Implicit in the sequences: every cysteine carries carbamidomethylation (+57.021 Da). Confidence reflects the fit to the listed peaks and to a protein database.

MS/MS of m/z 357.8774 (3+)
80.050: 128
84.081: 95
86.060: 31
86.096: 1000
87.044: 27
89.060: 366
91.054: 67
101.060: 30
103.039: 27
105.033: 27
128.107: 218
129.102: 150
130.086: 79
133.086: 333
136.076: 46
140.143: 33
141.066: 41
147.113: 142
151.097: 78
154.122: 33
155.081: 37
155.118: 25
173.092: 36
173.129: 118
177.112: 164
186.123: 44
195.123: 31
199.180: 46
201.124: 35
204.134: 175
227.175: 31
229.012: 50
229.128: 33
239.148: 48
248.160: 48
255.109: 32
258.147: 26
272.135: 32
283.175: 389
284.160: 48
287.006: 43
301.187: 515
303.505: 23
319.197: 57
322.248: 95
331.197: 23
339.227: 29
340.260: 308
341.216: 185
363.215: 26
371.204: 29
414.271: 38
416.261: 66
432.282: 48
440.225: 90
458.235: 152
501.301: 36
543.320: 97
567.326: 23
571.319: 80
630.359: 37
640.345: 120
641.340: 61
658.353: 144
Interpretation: DRVSLSLPGK (99%)
Mods: none; Molecular formula: C46H82N14O15; Theoretical neutral mass: 1070.6084 Da; Backbone bonds with an ion: 8 of 9; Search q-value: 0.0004; Observed mass: 1070.610 Da
Marked peaks:
84.08  immonium K-NH3
86.10  immonium L/I
129.10  y1-H2O+
130.09  y1-NH3+
147.11  y1+
151.10  y3++
155.08  PG internal
173.13  SL-CO internal
186.12  y2-H2O+
201.12  SL internal
204.13  y2+
255.11  b2-NH3+
272.14  b2+
283.18  y3-H2O+
284.16  y3-NH3+
301.19  y3+
371.20  b3+
414.27  y4+
440.23  b4-H2O+
458.24  b4+
501.30  y5+
571.32  b5+
630.36  a6+
640.35  b6-H2O+
658.35  b6+

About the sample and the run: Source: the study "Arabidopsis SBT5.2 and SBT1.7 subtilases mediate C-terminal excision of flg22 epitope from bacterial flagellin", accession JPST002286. The enzyme used for digestion was trypsin. Data were collected with HCD fragmentation on Q Exactive.